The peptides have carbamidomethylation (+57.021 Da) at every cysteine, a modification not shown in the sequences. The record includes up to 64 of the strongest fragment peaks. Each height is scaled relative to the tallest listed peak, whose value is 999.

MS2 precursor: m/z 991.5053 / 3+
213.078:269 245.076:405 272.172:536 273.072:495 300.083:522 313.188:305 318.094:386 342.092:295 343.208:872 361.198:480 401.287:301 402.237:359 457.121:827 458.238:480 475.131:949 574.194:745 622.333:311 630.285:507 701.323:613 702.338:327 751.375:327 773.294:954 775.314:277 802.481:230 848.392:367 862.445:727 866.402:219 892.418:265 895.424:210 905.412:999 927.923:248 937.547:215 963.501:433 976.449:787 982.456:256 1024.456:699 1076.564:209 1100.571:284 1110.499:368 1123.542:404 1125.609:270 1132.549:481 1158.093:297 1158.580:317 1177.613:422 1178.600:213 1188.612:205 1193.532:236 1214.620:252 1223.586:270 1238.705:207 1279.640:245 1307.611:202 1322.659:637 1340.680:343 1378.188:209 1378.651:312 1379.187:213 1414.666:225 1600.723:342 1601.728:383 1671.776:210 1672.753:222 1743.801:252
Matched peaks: 401.287 = y(3) | 802.481 = y(7) | 1188.612 = y(10) | 1100.571 = y(18)^2 | 1158.093 = y(19)^2 | 1214.620 = y(20)^2 | 1322.659 = y(22)^2 | 1378.188 = y(23)-NH3^2
Proposed peptide: SLQSEIDNLREQLEEEQESKADLLR
Confidence: highly likely
Modifications: none
Formula: C123H206N36O49
Error: +6.9 ppm
Intensity explained: 9%

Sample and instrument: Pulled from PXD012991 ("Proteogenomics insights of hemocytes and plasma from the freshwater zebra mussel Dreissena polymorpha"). Taxonomy: Dreissena polymorpha. Digestion of the proteins employed trypsin. Measured on Q Exactive.